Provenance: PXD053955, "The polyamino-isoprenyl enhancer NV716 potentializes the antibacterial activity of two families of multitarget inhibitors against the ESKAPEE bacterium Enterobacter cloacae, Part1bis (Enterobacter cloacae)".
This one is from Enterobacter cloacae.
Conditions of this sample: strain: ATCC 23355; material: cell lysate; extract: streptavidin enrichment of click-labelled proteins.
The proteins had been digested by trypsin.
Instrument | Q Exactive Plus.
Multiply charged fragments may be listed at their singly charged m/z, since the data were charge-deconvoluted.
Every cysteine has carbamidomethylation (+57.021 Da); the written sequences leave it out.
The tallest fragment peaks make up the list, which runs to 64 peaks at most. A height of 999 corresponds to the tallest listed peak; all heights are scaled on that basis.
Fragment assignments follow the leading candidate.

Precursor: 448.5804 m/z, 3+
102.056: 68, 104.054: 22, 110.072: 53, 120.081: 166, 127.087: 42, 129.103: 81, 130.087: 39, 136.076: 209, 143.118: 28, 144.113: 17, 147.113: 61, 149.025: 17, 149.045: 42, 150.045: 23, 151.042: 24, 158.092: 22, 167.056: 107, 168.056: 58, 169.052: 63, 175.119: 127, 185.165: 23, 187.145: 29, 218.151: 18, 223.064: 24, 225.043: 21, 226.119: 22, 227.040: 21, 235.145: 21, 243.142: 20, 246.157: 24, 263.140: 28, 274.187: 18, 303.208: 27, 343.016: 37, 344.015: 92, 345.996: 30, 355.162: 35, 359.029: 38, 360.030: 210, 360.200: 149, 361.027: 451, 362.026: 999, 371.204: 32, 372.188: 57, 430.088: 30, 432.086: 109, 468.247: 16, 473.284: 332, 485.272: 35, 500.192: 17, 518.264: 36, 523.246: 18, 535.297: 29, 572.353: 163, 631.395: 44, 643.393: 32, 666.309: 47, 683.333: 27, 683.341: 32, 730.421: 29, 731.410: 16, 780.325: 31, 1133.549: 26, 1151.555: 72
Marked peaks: y(1) (175.119), y(2) (246.157), y(3) (360.200), y(4) (473.284), y(5) (572.353), y(6) (643.393), y(7) (730.421), b(3) (372.188), b(4) (485.272), y(1)-NH3 (158.092), b(2)-NH3 (226.119), b(3)-NH3 (355.162), b(4)-NH3 (468.247), b(6)-H2O (683.333), a(1) (144.113), imm(E) (102.056)
What it could be: {"K(carb)AELESAVLNAR": "weak", "(carb)-KAELESAVLNAR": "very weak"}
Same sequence; the site is what is uncertain.
Organism: Enterobacter cloacae